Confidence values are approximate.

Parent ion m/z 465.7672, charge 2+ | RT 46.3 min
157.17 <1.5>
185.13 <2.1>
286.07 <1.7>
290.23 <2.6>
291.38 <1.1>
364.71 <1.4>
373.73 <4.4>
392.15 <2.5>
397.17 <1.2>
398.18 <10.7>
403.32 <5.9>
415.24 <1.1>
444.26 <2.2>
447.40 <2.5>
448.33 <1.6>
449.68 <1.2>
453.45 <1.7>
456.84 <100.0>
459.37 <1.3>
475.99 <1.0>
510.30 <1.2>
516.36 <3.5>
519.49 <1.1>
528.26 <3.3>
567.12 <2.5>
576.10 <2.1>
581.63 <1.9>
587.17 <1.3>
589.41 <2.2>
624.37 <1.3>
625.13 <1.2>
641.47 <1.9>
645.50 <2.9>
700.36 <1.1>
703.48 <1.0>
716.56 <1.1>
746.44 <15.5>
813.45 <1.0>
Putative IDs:
1. ALTELIDR (confident)
Modified residues: none | Calculated monoisotopic mass: 929.5182 Da | Order taken from the database: A1-L2, D7-R8
Peak identities:
456.84  precursor-H2O²⁺
746.44  y6
398.18  b4-NH3
403.32  y3
373.73  y6²⁺
516.36  y4
528.26  b5
645.50  y5
290.23  y2
185.13  b2

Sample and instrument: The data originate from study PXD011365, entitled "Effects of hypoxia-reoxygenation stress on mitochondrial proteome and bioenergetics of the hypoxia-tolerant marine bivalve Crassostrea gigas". The origin of the sample is Magallana gigas. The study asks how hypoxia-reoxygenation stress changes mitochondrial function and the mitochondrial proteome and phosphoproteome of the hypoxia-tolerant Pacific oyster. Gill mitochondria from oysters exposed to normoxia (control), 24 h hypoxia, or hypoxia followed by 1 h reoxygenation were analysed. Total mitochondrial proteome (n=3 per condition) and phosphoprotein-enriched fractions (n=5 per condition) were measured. Conditions of this sample: material: gill mitochondria. Enzyme: trypsin. Which fragmentation method? CID. Fragment m/z values are accurate only to about 0.5.